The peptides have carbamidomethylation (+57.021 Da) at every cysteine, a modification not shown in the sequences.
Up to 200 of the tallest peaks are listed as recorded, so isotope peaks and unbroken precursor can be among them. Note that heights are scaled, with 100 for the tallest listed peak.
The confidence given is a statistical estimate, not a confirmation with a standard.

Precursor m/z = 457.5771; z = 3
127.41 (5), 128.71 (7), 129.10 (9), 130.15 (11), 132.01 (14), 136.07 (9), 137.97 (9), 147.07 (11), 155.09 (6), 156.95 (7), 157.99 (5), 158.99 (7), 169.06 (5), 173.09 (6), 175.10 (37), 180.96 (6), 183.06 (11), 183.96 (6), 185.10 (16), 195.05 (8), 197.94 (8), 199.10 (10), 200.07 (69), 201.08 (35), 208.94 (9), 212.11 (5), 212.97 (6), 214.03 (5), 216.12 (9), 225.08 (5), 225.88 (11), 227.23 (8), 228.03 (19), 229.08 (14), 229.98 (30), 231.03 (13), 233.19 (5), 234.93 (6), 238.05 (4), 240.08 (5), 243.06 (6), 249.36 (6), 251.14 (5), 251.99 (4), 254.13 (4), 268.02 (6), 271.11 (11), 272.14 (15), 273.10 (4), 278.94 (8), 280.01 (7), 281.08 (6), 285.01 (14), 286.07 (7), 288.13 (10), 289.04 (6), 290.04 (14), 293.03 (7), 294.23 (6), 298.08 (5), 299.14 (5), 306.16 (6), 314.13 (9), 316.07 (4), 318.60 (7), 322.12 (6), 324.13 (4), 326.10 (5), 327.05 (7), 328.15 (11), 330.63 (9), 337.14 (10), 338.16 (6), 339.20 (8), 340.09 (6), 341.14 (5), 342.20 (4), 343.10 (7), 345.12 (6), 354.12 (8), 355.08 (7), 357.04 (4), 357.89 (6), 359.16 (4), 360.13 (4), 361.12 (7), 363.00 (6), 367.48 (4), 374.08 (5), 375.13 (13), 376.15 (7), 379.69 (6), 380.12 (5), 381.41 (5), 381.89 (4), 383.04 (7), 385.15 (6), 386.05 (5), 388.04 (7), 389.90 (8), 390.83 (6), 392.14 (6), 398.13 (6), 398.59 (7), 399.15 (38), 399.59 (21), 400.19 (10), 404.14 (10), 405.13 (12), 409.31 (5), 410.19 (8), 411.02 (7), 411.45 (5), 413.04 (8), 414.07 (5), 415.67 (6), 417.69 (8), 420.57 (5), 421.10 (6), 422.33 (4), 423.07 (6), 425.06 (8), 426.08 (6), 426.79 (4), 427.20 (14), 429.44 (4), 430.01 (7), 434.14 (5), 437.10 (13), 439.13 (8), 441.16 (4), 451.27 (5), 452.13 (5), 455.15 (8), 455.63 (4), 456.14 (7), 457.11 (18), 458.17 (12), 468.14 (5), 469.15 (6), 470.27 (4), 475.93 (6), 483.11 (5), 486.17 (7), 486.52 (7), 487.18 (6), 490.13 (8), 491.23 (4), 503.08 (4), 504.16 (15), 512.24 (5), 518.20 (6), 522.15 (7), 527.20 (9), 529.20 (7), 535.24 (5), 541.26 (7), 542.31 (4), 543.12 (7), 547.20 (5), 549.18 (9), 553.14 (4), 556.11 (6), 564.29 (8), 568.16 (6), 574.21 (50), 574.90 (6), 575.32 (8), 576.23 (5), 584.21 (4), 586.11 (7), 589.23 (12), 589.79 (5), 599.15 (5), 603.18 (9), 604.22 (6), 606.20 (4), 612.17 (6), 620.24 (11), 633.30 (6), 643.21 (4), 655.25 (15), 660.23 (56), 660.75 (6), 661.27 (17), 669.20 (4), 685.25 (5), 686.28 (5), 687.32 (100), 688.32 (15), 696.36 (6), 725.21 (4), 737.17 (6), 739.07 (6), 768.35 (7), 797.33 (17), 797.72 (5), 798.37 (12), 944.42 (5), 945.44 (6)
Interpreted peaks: 175.10 -> y1 +R, 288.13 -> y2 +L, 375.13 -> y3 +S, 504.16 -> y4 +E, 603.18 -> y5 +V, 660.23 -> y6 +G, 330.63 -> y6 2+, 797.33 -> y7 +H, 399.15 -> y7 2+, 944.42 -> y8 +F, 243.06 -> b2 +NQ, 314.13 -> b3 +A, 427.20 -> b4 +L, 574.21 -> b5 +F, 768.35 -> b7 +HG, 271.11 -> y2-NH3
Peptide candidates: {"NQALFHGVESLR": "99%"}
Modified residues: none
Chemical formula: C60H95N19O18
Explained intensity: 17%
Bond coverage: 10 of 11
Precursor neutral mass: 1369.709 Da

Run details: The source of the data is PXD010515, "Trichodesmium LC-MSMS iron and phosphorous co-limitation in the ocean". Taxonomy: Trichodesmium erythraeum IMS101. The sample: strain: IMS101. Enzyme used for proteolysis: trypsin. Note that the instrument was Orbitrap Fusion. Fragment tolerance: 0.5 m/z.